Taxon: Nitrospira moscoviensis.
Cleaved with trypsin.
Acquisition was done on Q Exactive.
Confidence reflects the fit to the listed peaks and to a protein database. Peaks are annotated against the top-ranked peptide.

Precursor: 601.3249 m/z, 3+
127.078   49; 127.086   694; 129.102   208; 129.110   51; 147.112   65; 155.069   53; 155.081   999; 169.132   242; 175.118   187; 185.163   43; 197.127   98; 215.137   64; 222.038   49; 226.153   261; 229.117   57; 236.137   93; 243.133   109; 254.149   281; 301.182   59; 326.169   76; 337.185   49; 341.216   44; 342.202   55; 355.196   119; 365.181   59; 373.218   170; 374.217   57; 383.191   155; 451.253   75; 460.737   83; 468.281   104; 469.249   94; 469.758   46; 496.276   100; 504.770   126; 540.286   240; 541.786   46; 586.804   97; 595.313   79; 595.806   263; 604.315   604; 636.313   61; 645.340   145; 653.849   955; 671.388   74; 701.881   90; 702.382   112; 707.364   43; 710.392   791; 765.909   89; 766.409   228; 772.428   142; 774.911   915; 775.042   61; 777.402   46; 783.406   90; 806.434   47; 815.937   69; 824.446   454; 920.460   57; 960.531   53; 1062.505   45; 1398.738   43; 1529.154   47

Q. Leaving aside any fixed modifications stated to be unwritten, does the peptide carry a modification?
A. No modification to report.

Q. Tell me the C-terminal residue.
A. Arginine (R).

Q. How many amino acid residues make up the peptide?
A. Length: 17 residues.

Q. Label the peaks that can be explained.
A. 175.118: y1 +R, 373.218: y3 +PT, 671.388: y6 +AAR, 469.249: y8^2 +HE, 504.770: y9^2 +A, 540.286: y10^2 +A, 604.315: y11^2 +Q, 653.849: y12^2 +V, 710.392: y13^2 +L, 774.911: y14^2 +E, 824.446: y15^2 +V, 155.081: b2 +GP, 254.149: b3 +V, 383.191: b4 +E, 496.276: b5 +L, 783.406: y7-NH3, 920.460: y8-NH3, 460.737: y8-NH3^2, 595.806: y11-NH3^2, 645.340: y12-NH3^2, 701.881: y13-NH3^2, 765.909: y14-H2O^2, 815.937: y15-NH3^2, 236.137: b3-H2O, 365.181: b4-H2O, 127.086: a2, 226.153: a3, 355.196: a4, 468.281: a5, 169.132: internal-PV-CO, 197.127: internal-PV, 215.137: internal-EL-CO, 229.117: internal-VE, 243.133: internal-EL, 326.169: internal-PVE, 341.216: internal-LVQ, 342.202: internal-VEL, 702.382: y13-NH3^2 isotope

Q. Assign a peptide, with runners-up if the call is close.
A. GPVELVQAAHEAARPTR (secure)

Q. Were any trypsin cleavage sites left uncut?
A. None.

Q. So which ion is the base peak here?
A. The peak at m/z 155.081 comes from b2, that is, the first 2 residues (GP), charge 1+.